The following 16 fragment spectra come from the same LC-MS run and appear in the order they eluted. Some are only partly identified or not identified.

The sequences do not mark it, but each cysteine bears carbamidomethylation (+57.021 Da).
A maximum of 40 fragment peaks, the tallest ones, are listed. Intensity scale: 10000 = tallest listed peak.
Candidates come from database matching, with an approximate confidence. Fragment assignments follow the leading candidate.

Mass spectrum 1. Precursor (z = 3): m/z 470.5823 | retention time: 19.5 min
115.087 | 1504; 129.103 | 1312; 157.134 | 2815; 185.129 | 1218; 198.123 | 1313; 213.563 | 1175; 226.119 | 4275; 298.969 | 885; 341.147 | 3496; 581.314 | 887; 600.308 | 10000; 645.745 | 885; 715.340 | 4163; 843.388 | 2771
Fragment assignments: 600.31 is y(6) | 715.34 is y(7) +D | 185.13 is b(2) +LA | 157.13 is a(2)
Plausible peptides: {"LAALATPGDDPAARA": "60%"}

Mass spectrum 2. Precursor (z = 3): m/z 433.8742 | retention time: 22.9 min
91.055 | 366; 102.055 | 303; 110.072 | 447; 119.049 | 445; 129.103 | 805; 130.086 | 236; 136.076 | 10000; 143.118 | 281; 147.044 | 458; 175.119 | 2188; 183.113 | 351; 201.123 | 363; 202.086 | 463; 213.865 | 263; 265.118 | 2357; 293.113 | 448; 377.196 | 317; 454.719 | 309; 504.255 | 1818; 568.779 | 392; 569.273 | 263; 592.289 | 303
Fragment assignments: 175.12 is y(1) +R | 454.72 is y(7)²⁺ | 504.26 is y(8)²⁺ +V | 568.78 is y(9)²⁺ +E | 293.11 is b(2) +YE | 592.29 is y(4)-NH3 | 265.12 is a(2) | 102.06 is immonium E | 136.08 is immonium Y
Plausible peptides: {"YEVNNAYRDR": "90%"}

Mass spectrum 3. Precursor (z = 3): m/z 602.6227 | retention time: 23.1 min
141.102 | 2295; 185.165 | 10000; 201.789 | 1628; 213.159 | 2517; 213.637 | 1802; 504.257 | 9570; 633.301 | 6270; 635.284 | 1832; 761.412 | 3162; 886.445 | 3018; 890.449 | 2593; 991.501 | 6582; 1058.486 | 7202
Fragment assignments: 504.26 is y(5) | 633.30 is y(6) +E | 886.45 is y(9) +GPV | 1058.49 is y(11) +GD | 141.10 is a(2)
Plausible peptides: {"APGSANHIGDGPVEGGQRS": "90%"}

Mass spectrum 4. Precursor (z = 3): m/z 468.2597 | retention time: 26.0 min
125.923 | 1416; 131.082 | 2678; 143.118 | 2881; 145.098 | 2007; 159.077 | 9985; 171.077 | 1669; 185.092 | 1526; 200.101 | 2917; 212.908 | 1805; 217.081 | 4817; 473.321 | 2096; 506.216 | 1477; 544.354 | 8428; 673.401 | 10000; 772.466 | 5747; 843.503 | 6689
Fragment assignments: 473.32 is y(4) | 544.35 is y(5) +A | 673.40 is y(6) +E | 772.47 is y(7) +V | 843.50 is y(8) +A | 159.08 is b(2) +TG | 131.08 is a(2) | 200.10 is internal AQ
Plausible peptides: {"TGTTAQAVEAGKIR": "90%"}

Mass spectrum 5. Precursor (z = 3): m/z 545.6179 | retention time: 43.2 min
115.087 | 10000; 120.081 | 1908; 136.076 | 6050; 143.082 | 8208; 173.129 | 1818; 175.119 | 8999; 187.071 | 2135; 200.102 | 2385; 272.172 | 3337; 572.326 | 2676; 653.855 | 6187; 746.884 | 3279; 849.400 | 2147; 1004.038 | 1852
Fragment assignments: 175.12 is y(1) +R | 572.33 is y(10)²⁺ | 653.86 is y(11)²⁺ +Y | 746.88 is y(13)²⁺ +GE | 143.08 is b(2) +AA | 200.10 is b(3) +G | 115.09 is a(2) | 187.07 is internal GE | 120.08 is immonium F | 136.08 is immonium Y
Plausible peptides: {"AAGEYLAGHTSFVRR": "90%"}

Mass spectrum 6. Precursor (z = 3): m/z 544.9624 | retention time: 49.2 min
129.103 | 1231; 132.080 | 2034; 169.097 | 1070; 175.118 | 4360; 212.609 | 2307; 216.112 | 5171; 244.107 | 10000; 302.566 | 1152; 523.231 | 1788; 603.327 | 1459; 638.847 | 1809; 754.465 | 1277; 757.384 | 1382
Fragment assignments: 175.12 is y(1) +R | 754.47 is y(7) | 603.33 is y(11)²⁺ | 638.85 is y(12)²⁺ +A | 244.11 is b(2) +GW | 216.11 is a(2) | 169.10 is internal AP
Plausible peptides: {"GWLAAHQDAAPALRR": "90%"}

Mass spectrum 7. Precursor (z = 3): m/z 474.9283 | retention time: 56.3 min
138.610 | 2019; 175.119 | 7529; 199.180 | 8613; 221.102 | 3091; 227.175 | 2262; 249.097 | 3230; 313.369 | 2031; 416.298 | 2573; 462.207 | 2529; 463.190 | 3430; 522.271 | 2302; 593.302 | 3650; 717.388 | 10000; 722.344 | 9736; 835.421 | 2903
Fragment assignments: 175.12 is y(1) +R | 522.27 is b(5) | 593.30 is b(6) +A | 722.34 is b(7) +E | 835.42 is b(8) +I
Plausible peptides: {"LDGVHAEIAASIAR": "90%", "QHVDLIDDALKR": "5%"}

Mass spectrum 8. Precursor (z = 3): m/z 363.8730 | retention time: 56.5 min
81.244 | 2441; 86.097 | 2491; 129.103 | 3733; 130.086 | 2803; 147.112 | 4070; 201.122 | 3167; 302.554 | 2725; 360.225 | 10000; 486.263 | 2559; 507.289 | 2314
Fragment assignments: 147.11 is y(1) +K | 360.23 is y(4) +GGV | 507.29 is y(5) +F | 486.26 is b(4) | 129.10 is y(1)-H2O | 130.09 is y(1)-NH3 | 201.12 is a(2) | 86.10 is immonium L/I
Plausible peptides: {"DLRTPFGGVK": "90%"}

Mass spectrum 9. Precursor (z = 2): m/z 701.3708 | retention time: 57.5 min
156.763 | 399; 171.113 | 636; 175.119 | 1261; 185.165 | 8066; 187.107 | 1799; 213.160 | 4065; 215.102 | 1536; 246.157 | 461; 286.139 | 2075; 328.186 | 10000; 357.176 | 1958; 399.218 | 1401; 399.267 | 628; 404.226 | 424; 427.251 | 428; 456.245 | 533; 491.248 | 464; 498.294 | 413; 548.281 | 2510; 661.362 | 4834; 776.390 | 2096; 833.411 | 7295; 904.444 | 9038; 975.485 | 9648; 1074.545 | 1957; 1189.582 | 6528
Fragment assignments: 175.12 is y(1) +R | 246.16 is y(2) +A | 404.23 is y(4) +SA | 548.28 is y(6) +GS | 661.36 is y(7) +L | 776.39 is y(8) +D | 833.41 is y(9) +G | 904.44 is y(10) +A | 975.49 is y(11) +A | 1074.55 is y(12) +V | 1189.58 is y(13) +D | 213.16 is b(2) +VI | 328.19 is b(3) +D | 427.25 is b(4) +V | 498.29 is b(5) +A | 185.17 is a(2) | 171.11 is internal VA | 187.11 is internal DV-CO | 215.10 is internal DV | 286.14 is internal DVA | 357.18 is internal DVAA
Plausible peptides: {"VIDVAAGDLGSSAAR": "99%"}

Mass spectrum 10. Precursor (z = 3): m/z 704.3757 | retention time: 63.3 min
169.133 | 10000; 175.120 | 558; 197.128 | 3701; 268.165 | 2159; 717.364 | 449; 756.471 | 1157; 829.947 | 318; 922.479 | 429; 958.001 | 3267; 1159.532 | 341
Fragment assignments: 175.12 is y(1) +R | 756.47 is y(7) | 922.48 is y(17)²⁺ | 958.00 is y(18)²⁺ +A | 197.13 is b(2) +PV | 268.17 is b(3) +A | 169.13 is a(2)
Plausible peptides: {"PVAADTTTPRTEDVAALVQR": "60%"}

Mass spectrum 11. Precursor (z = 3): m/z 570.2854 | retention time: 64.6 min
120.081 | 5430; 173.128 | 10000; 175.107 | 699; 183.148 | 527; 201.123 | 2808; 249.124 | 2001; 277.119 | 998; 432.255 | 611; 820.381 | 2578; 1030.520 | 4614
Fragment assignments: 432.26 is y(3) +KER | 820.38 is y(7) | 1030.52 is y(9) +PL | 201.12 is b(2) +SL | 173.13 is a(2) | 249.12 is internal FE-CO | 277.12 is internal FE | 120.08 is immonium F
Plausible peptides: {"SLFETTPLSDADKER": "90%"}

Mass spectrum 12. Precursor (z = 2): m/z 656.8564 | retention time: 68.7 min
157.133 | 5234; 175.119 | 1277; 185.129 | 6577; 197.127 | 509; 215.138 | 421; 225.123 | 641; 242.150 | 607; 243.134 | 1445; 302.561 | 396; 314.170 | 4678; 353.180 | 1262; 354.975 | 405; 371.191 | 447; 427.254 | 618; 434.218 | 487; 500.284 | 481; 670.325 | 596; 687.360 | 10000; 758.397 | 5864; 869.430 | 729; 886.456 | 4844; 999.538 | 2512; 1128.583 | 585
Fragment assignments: 175.12 is y(1) +R | 434.22 is y(3) +MQ | 687.36 is y(6) +PGV | 758.40 is y(7) +A | 886.46 is y(8) +Q | 999.54 is y(9) +L | 1128.58 is y(10) +E | 185.13 is b(2) +AL | 314.17 is b(3) +E | 427.25 is b(4) +L | 371.19 is y(7)-NH3²⁺ | 869.43 is y(8)-NH3 | 157.13 is a(2) | 215.14 is internal LE-CO | 225.12 is internal LE-H2O | 242.15 is internal LQ | 243.13 is internal LE
Plausible peptides: {"ALELQAPGVMQR": "99%"}

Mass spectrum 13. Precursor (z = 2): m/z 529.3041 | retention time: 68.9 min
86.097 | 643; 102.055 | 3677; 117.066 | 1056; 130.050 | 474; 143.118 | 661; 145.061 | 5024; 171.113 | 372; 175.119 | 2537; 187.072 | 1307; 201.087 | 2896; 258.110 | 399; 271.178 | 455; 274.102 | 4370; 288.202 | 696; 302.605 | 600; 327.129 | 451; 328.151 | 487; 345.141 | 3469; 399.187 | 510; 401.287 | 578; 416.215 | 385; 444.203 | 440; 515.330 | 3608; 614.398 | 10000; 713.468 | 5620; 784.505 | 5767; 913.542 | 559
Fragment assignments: 175.12 is y(1) +R | 288.20 is y(2) +L | 401.29 is y(3) +L | 515.33 is y(4) +N | 614.40 is y(5) +V | 713.47 is y(6) +V | 784.51 is y(7) +A | 913.54 is y(8) +E | 145.06 is b(2) +SG | 274.10 is b(3) +E | 345.14 is b(4) +A | 271.18 is y(2)-NH3 | 327.13 is b(4)-H2O | 117.07 is a(2) | 143.12 is internal AV-CO | 171.11 is internal AV | 187.07 is internal GE | 201.09 is internal EA | 258.11 is internal GEA | 86.10 is immonium L/I | 102.06 is immonium E
Plausible peptides: {"SGEAVVNLLR": "99%"}

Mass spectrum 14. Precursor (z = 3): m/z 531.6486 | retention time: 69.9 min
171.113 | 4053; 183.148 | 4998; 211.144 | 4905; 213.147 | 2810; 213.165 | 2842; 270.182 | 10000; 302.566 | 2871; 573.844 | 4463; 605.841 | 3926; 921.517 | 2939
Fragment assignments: 605.84 is y(10)²⁺ | 171.11 is b(2) +LG | 270.18 is b(3) +V | 573.84 is y(10)-CH4SO²⁺ | 183.15 is internal IP-CO | 211.14 is internal IP
Plausible peptides: {"LGVIPIPTNRPM(ox)IR": "60%"}

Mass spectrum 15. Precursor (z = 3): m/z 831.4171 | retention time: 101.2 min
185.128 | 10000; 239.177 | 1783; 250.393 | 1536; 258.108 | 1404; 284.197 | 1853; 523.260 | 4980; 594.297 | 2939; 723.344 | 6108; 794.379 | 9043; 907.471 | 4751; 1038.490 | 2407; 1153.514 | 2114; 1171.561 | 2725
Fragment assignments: 523.26 is y(5) | 594.30 is y(6) +A | 723.34 is y(7) +E | 794.38 is y(8) +A | 907.47 is y(9) +L | 1038.49 is y(10) +M | 1153.51 is y(11) +D | 185.13 is b(2) +IA | 284.20 is b(3) +V | 258.11 is internal AAD
Plausible peptides: {"IAVPNKGSLSETAADMLAEAGYAGR": "90%"}

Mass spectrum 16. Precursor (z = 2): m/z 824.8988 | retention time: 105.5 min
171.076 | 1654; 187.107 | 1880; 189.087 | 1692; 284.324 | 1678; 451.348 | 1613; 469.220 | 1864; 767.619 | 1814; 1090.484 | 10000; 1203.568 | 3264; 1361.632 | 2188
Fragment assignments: 469.22 is y(3) +YMR | 1090.48 is y(8) | 1203.57 is y(9) +I | 1361.63 is y(11) +GT | 189.09 is b(2) +ST | 171.08 is b(2)-H2O
Plausible peptides: {"STVGTITEIYDYMR": "90%"}

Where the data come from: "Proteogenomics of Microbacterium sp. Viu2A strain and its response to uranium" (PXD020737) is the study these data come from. Organism(s): Microbacterium sp. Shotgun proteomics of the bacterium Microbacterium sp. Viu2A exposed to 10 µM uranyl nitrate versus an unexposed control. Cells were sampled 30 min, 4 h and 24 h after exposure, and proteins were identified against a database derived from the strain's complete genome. Proteins separated briefly by SDS-PAGE, excised as polyacrylamide bands, trypsin-digested; peptides analysed by nanoLC-MS/MS on a Q Exactive HF with a 180-min gradient. Sample details: strain: Viu2A. Digestion protease: trypsin. The mass spectrometer used for acquisition was Q Exactive HF.